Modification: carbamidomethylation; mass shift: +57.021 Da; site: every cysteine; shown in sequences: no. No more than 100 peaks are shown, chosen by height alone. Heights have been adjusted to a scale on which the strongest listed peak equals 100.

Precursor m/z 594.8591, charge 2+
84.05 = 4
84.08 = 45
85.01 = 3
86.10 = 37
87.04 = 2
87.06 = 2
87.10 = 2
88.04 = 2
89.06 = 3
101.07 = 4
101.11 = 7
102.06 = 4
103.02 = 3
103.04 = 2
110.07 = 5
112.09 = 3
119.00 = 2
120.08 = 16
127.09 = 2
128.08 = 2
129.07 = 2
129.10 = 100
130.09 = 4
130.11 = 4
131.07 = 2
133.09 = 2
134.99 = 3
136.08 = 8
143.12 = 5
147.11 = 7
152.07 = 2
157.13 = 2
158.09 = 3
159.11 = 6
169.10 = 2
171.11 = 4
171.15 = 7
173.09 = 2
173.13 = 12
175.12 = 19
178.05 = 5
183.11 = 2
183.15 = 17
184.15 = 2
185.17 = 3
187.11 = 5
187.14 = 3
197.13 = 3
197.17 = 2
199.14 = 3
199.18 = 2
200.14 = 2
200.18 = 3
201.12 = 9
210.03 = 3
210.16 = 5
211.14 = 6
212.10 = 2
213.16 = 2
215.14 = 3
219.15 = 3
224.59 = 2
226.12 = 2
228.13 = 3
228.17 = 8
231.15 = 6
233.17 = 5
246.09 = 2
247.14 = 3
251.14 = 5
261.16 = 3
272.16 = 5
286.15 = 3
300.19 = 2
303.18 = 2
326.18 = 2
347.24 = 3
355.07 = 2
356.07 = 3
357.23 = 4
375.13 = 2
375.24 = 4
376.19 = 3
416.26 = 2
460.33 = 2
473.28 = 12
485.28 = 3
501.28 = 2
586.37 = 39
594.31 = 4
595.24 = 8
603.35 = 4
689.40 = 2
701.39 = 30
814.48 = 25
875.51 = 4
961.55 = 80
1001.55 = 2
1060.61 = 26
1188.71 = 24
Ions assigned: 175.12 = y1 +R; 303.18 = y2 +Q; 416.26 = y3 +L; 473.28 = y4 +G; 586.37 = y5 +I; 701.39 = y6 +D; 814.48 = y7 +L; 961.55 = y8 +F; 1060.61 = y9 +V; 228.17 = b2 +KV; 375.24 = b3 +F; 603.35 = b5 +LD; 158.09 = y1-NH3; 286.15 = y2-NH3; 210.16 = b2-H2O; 211.14 = b2-NH3; 357.23 = b3-H2O; 101.11 = a1; 200.18 = a2; 347.24 = a3; 1188.71 = parent; 143.12 = int IG-CO; 171.11 = int IG; 219.15 = int VF-CO; 233.17 = int FL-CO; 247.14 = int VF; 261.16 = int FL; 376.19 = int FLD; 84.05 = immonium Q-NH3; 84.08 = immonium K-NH3; 86.10 = immonium L/I; 88.04 = immonium D; 101.07 = immonium Q; 112.09 = immonium R-NH3; 120.08 = immonium F; 87.10 = immonium L/I 13C
Peptide matches:
#1 KVFLDIGLQR 0.99
Modifications: none; Calculated mass: 1187.7026 Da; Backbone bonds with an ion: 9 of 9; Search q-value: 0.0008; Taxon: Saccharomyces cerevisiae; Neutral mass: 1187.704 Da

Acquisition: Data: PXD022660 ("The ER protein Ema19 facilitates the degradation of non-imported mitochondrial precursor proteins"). Organisms in this study: Chlamydomonas reinhardtii and Saccharomyces cerevisiae. Conditions of this sample: material: cell lysate; medium: full medium with 2% glucose; extract: GFP-Trap co-immunoprecipitation, on-bead tryptic digest. Proteolysis: trypsin. Analysis was carried out on Q Exactive HF. The peak lists were processed by MaxQuant, which moves fragments of known charge to their 1+ m/z.